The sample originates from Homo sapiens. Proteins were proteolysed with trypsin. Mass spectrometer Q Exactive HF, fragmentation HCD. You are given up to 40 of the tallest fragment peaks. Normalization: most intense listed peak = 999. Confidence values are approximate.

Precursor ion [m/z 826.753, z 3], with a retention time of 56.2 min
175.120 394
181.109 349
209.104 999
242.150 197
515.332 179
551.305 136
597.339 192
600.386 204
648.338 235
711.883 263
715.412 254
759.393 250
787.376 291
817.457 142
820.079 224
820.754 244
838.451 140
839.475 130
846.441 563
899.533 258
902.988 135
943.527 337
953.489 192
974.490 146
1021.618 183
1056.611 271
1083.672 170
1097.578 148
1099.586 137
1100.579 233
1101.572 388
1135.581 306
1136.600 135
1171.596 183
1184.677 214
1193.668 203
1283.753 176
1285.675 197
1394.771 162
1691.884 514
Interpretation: HASSGSFLPSANEHLK(+56.03)EDLNLR (possible, 40%)
Observed mass: 2477.237 Da
Peak identities: 175.12 = y1, 181.11 = a2, 209.10 = b2, 515.33 = y4, 597.34 = y9²⁺, 787.38 = b8, 820.75 = precursor-H2O³⁺, 846.44 = y14²⁺, 902.99 = y15²⁺, 943.53 = y7, 1056.61 = y8, 1135.58 = y20²⁺, 1193.67 = y9, 1691.88 = y14